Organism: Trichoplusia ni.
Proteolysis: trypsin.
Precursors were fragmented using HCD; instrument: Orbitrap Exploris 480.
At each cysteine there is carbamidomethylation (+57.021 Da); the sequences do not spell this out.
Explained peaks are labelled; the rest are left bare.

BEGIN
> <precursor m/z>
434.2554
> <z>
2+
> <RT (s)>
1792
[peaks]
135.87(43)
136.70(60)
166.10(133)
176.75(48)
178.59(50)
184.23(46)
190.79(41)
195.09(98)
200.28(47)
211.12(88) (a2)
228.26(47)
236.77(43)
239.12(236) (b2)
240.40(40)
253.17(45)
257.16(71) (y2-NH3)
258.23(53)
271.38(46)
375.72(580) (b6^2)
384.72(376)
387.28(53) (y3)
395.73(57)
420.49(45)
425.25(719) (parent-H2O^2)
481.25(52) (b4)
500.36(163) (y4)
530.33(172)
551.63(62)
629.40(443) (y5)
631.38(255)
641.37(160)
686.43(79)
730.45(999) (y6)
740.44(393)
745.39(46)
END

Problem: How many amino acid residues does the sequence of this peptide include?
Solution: 7 residues.

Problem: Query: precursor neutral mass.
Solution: 866.496 Da; that is (m/z − 1.00728) times 2.

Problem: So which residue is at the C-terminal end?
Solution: Valine [V].

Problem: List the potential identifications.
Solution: HTEILRV (firm)

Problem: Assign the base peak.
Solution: Assignment for m/z 730.45: y6, i.e. the last 6 residues (TEILRV), charge 1+.

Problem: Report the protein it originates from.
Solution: DDB1- and CUL4-associated factor 7 (LOC113497522, A0A7E5VX35), residues 350 to 356.

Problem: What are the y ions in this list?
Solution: y3, y4, y5 and y6.

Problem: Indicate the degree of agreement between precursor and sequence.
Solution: m/z (calc) = 434.2560; error = -1.3 ppm.